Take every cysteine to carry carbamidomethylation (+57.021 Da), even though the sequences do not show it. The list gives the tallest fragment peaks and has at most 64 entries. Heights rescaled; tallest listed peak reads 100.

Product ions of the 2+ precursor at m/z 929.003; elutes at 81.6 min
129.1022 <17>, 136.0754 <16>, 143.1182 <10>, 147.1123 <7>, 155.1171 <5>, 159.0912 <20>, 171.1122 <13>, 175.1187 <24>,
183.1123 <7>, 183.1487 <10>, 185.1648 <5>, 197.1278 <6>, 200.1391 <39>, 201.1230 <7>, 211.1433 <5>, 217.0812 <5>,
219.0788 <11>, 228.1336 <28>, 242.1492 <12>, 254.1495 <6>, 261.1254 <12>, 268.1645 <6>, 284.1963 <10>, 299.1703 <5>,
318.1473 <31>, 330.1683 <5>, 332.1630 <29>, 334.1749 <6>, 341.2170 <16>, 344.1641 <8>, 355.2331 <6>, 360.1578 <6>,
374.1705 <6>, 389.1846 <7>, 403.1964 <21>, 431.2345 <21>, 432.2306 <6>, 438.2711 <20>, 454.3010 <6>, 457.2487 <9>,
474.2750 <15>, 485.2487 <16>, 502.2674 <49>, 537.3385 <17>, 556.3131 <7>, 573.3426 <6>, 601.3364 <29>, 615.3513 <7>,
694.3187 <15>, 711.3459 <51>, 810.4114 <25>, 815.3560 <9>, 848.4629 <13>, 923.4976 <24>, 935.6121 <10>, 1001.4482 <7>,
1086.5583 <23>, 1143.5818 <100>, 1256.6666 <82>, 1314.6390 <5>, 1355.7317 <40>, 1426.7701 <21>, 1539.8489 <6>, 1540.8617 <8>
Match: VAM(+15.99)LAVIGYIVPEFYR [99%]
Chemical formula: C89H137N19O22S
Calculated monoisotopic mass: 1855.9906 Da
Backbone bonds with an ion: 12 of 15
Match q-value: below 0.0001
Precursor neutral mass: 1855.991 Da
Stretches of unproven order: V1-A2, P12-E13, F14-Y15
What each peak is: 136.0754 is immonium Y, 143.1182 is a2+, 171.1122 is b2+, 175.1187 is y1+, 197.1278 is VP internal, 219.0788 is AM(+15.99) internal, 254.1495 is b3-CH4SO+, 261.1254 is M(+15.99)L internal, 284.1963 is LAV internal, 318.1473 is b3+, 332.1630 is AM(+15.99)L internal, 334.1749 is IGY internal, 341.2170 is AVIG internal, 374.1705 is PEF internal, 431.2345 is b4+, 438.2711 is b5-CH4SO+, 474.2750 is a5+, 485.2487 is y3+, 502.2674 is b5+, 537.3385 is b6-CH4SO+, 573.3426 is a6+, 601.3364 is b6+, 694.3187 is y5-NH3+, 711.3459 is y5+, 810.4114 is y6+, 923.4976 is y7+, 1086.5583 is y8+, 1143.5818 is y9+, 1256.6666 is y10+, 1355.7317 is y11+, 1426.7701 is y12+, 1539.8489 is y13+, 1540.8617 is y13+ 13C

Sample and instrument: The sample comes from Phaeodactylum tricornutum. Recorded for this sample: material: cells. Digestion was done with trypsin. The measurements were made on Q Exactive Plus.